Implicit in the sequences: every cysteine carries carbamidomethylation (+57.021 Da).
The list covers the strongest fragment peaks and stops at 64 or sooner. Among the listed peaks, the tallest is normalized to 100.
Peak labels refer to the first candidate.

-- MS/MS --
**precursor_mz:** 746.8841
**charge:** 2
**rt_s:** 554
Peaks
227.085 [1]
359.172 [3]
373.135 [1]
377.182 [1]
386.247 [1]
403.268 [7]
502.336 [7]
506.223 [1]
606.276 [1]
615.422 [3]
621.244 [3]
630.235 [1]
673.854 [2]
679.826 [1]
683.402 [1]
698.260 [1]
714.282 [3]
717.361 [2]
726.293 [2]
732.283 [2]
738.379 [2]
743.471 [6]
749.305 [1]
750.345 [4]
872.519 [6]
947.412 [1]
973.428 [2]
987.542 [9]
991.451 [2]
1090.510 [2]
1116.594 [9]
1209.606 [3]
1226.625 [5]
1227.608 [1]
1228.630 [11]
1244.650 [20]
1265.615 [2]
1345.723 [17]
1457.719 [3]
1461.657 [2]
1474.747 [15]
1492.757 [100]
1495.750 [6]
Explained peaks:
403.268,y3 +QKK
502.336,y4 +V
615.422,y5 +L
743.471,y6 +Q
872.519,y7 +E
987.542,y8 +D
1116.594,y9 +E
1244.650,y10 +Q
377.182,b3 +FTQ
506.223,b4 +E
621.244,b5 +D
991.451,b8 +EQL
1090.510,b9 +V
386.247,y3-17
1226.625,y10-18
1227.608,y10-17
359.172,b3-18
732.283,b6-18
973.428,b8-18
738.379,prec-17^2
1492.757,prec
373.135,internal-QED
Candidates:
#1 FTQEDEQLVQKK, secure
Calculated mass: 1491.7569 Da; Error: -2.2 ppm; Share of listed intensity explained: 70%; Backbone bonds with an ion: 8 of 11; Source protein: NFX1-type zinc finger-containing protein 1 (Znfx1, Q8R151); Order not fixed by the main ion series: F1-T2, Q10-K12

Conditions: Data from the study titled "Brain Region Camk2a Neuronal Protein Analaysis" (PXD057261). This sample is of Mus musculus origin. Sample conditions: extract: BONCAT-labelled protein enrichment (DBCO beads). The protein sample was treated with trypsin for digestion. Acquired on timsTOF Pro.